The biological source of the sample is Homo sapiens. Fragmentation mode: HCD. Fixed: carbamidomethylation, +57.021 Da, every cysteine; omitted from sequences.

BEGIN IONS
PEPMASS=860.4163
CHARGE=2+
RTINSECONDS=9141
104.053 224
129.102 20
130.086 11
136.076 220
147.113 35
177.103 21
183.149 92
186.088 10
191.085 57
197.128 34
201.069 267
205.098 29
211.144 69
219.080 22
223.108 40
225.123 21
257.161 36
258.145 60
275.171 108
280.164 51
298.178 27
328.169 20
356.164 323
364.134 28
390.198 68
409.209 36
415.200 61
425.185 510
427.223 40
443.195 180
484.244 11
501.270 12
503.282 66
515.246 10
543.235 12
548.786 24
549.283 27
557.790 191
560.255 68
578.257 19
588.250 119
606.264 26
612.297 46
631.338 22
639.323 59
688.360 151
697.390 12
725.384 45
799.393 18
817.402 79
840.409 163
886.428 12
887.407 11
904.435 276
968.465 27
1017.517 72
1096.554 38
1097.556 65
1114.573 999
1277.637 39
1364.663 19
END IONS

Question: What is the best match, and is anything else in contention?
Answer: (-17.03)-QLMSYPLSEGQLDQK (confidence 99%)

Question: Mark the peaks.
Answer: 147.113 [y1], 275.171 [y2], 390.198 [y3], 503.282 [y4], 631.338 [y5], 688.360 [y6], 817.402 [y7], 409.209 [y7^2+], 904.435 [y8], 1017.517 [y9], 1114.573 [y10], 557.790 [y10^2+], 1277.637 [y11], 639.323 [y11^2+], 1364.663 [y12], 225.123 [b2], 356.164 [b3], 443.195 [b4], 606.264 [b5], 129.102 [y1-18], 130.086 [y1-17], 257.161 [y2-18], 258.145 [y2-17], 799.393 [y7-18], 886.428 [y8-18], 887.407 [y8-17], 1096.554 [y10-18], 1097.556 [y10-17], 548.786 [y10-18^2+], 425.185 [b4-18], 588.250 [b5-18], 197.128 [a2], 328.169 [a3], 415.200 [a4], 183.149 [int PL-28], 186.088 [int GQ], 191.085 [int MS-28], 201.069 [int MS-18], 211.144 [int PL], 219.080 [int MS], 280.164 [int PLS-18], 298.178 [int PLS], 612.297 [int PLSEGQ], 104.053 [immonium M], 136.076 [immonium Y], 549.283 [y10-18^2+ 13C]